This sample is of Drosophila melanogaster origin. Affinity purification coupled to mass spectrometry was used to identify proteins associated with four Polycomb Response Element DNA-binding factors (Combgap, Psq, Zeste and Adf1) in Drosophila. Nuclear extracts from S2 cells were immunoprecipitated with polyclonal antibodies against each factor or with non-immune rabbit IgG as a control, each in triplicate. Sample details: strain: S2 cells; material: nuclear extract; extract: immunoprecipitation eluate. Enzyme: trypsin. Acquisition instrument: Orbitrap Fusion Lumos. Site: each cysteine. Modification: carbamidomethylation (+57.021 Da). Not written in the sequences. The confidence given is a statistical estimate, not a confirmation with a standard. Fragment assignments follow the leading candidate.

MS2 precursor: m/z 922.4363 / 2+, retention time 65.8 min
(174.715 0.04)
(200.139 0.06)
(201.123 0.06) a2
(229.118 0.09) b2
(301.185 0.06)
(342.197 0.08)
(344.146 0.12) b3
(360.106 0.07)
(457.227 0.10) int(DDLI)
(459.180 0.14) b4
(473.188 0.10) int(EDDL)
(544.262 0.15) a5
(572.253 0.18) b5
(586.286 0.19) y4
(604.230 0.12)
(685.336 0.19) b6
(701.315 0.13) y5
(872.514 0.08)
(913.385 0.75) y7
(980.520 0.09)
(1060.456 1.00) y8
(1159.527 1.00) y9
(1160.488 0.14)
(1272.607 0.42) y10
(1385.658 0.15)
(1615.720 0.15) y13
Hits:
- VEDDLIVFPDDFEYK - 99%
Theoretical neutral mass: 1842.8564 Da
Error: +0.9 ppm
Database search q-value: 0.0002
Source protein: Proteasomal ubiquitin receptor ADRM1 homolog (Rpn13, Q7K2G1)
Residues: 63-77
Taxon: Drosophila melanogaster
Observed mass: 1842.858 Da
Order not fixed by the main ion series: V1-E2, P9-D10, F12-K15